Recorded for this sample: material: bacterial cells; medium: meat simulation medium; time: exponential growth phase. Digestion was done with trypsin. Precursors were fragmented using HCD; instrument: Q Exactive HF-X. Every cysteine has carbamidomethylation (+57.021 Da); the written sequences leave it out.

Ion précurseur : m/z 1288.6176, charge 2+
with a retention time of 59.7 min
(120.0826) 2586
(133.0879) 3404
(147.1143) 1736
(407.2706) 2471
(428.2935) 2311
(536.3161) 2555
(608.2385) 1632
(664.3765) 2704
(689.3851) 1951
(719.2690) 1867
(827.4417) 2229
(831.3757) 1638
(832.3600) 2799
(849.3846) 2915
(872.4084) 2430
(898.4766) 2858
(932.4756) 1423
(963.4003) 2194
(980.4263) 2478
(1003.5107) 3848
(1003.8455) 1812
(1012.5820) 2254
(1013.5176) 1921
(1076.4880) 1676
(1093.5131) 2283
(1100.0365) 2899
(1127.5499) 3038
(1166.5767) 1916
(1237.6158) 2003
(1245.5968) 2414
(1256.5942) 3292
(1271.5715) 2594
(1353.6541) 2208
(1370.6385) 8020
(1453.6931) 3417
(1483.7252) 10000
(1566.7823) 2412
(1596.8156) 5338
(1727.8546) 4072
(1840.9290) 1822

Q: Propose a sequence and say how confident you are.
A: GDFSNSQLMILNENDAYQEFIK
Assignment confidence: 0.99

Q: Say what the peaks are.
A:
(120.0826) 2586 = Imm-F
(133.0879) 3404 = unassigned
(147.1143) 1736 = y1
(407.2706) 2471 = y3
(428.2935) 2311 = unassigned
(536.3161) 2555 = y4
(608.2385) 1632 = b6
(664.3765) 2704 = y5
(689.3851) 1951 = unassigned
(719.2690) 1867 = b7-NH3
(827.4417) 2229 = y6
(831.3757) 1638 = b8-H2O
(832.3600) 2799 = b8-NH3
(849.3846) 2915 = b8
(872.4084) 2430 = unassigned
(898.4766) 2858 = y7
(932.4756) 1423 = unassigned
(963.4003) 2194 = b9-NH3
(980.4263) 2478 = b9
(1003.5107) 3848 = unassigned
(1003.8455) 1812 = unassigned
(1012.5820) 2254 = unassigned
(1013.5176) 1921 = unassigned
(1076.4880) 1676 = b10-NH3
(1093.5131) 2283 = b10
(1100.0365) 2899 = unassigned
(1127.5499) 3038 = y9
(1166.5767) 1916 = unassigned
(1237.6158) 2003 = unassigned
(1245.5968) 2414 = unassigned
(1256.5942) 3292 = y10
(1271.5715) 2594 = unassigned
(1353.6541) 2208 = unassigned
(1370.6385) 8020 = y11
(1453.6931) 3417 = unassigned
(1483.7252) 10000 = y12
(1566.7823) 2412 = unassigned
(1596.8156) 5338 = y13
(1727.8546) 4072 = y14
(1840.9290) 1822 = y15

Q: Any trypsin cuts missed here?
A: None were missed.

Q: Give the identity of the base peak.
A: m/z 1483.7252 is due to y12, that is, the last 12 residues (LNENDAYQEFIK), charge 1+.